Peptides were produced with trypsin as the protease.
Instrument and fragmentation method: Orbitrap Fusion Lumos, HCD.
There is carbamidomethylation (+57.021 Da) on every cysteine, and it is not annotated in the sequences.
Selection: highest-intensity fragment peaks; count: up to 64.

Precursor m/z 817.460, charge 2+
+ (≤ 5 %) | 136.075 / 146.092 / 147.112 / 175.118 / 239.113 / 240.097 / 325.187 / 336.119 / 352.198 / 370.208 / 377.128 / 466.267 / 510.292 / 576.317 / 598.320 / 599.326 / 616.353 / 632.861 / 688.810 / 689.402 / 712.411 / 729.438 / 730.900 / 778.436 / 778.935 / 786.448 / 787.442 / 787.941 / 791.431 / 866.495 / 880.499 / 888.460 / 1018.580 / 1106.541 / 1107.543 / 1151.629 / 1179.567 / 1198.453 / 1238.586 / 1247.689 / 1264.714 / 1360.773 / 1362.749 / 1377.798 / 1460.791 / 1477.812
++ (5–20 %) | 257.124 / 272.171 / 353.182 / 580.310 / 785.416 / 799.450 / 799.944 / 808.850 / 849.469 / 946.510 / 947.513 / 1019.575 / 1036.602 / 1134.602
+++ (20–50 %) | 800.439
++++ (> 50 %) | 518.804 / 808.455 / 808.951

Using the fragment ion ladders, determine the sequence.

With m/z 817.460 and charge 2+, the precursor has a neutral mass of 1632.905 Da.

From a start of water plus a proton (19.018), the y ions read from the C-terminal end:
y1 175.118: +156.100 = R
y2 272.171: +97.053 = P
y 616.353: +344.182 = an unread stretch
y 729.438: +113.085 = L/I
y 866.495: +137.057 = H
y 1036.602: +170.107 = perhaps A + V, or G + L/I (order unknown)
y 1151.629: +115.027 = D
y 1264.714: +113.085 = L/I
y 1377.798: +113.084 = L/I
Beyond the last y ion, up to the whole peptide (MH+): 256.11 = perhaps Q + Q

b ladder, starting at 1.007 for a proton, read from the N-terminus:
b2 257.124: +256.117 = perhaps Q + Q
b3 370.208: +113.084 = L/I
b5 598.320: +228.112 = perhaps D + L/I, or E + V, or M + P (order unknown)
b 1362.749: +764.429 = an unread stretch
Between the last b ion and the whole peptide (MH+ - H2O): 253.15 = perhaps P + R (order unknown)

What the steps support is {256.117}LLD{170.107}HL{344.182}PR; they leave the rest open. I and L are not distinguished.

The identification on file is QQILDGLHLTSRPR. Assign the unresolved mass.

The gap of 256.117 is QQ, calculated 256.117.
The gap of 170.107 is GL, calculated 170.106.
The gap of 344.182 is TSR, calculated 344.181.
Calculated mass 1632.906 Da; observed 1632.905 Da.

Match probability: 99%
Peak identities:
  175.118 y1
  239.113 b2-H2O
  240.097 b2-NH3
  257.124 b2
  272.171 y2
  352.198 b3-H2O
  353.182 b3-NH3
  370.208 b3
  466.267 b4-NH3
  510.292 y9-NH3(2+)
  518.804 y9(2+)
  576.317 y10(2+)
  580.310 b5-H2O
  598.320 b5
  599.326 y5-NH3
  616.353 y5
  632.861 y11(2+)
  689.402 y12(2+)
  712.411 y6-NH3
  729.438 y6
  808.455 precursor-H2O(2+)
  808.951 precursor-NH3(2+)
  849.469 y7-NH3
  866.495 y7
  888.460 b8-NH3
  1019.575 y9-NH3
  1036.602 y9
  1134.602 y10-NH3
  1151.629 y10
  1247.689 y11-NH3
  1264.714 y11
  1360.773 y12-NH3
  1362.749 b12
  1377.798 y12